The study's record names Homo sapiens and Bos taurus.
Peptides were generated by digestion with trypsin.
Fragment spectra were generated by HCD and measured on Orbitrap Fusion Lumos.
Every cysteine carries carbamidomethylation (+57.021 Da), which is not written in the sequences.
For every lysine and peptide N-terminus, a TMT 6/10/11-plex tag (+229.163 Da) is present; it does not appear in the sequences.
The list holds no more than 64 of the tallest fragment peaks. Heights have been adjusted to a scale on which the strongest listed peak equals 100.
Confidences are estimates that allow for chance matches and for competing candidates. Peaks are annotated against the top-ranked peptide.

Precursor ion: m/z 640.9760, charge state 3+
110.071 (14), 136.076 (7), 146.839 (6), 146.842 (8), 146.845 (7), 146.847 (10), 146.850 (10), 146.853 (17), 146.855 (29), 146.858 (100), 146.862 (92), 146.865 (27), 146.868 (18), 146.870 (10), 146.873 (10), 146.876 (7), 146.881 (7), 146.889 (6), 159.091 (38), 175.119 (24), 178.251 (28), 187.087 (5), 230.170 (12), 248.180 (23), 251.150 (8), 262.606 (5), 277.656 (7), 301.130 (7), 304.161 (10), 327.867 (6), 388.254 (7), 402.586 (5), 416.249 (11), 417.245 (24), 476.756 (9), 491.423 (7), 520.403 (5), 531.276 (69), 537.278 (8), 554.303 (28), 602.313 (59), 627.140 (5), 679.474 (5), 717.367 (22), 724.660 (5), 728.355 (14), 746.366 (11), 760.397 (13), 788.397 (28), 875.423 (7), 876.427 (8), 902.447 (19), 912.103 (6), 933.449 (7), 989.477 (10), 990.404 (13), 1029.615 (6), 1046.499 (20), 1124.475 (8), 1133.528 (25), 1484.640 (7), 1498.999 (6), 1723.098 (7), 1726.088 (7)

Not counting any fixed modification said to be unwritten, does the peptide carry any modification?
No modifications to list.

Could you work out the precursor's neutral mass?
The neutral mass is 1919.906 Da, from (m/z − 1.00728) × 3.

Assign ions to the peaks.
175.119 y1 +R
304.161 y2 +E
417.245 y3 +I
554.303 y4 +H
277.656 y4++
717.367 y5 +Y
902.447 y7 +NA
989.477 y8 +S
1046.499 y9 +G
416.249 b1 +W
531.276 b2 +D
602.313 b3 +A
788.397 b4 +W
875.423 b5 +S
1133.528 b8 +GSN
537.278 y4-NH3
388.254 a1
760.397 a4
251.150 int. HI
301.130 int. YH
110.071 immonium H
136.076 immonium Y
159.091 immonium W
230.170 whole tag
876.427 b5 M+1

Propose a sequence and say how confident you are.
WDAWSGSNAYHIER
Estimated confidence: 99%

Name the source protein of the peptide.
Beta-crystallin A3 (CRYBA1, P05813, Homo sapiens), residues 96 to 109; the same sequence is also encoded elsewhere (other genes: 1).

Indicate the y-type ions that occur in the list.
y1, y2, y3, y4, y5, y7, y8 and y9.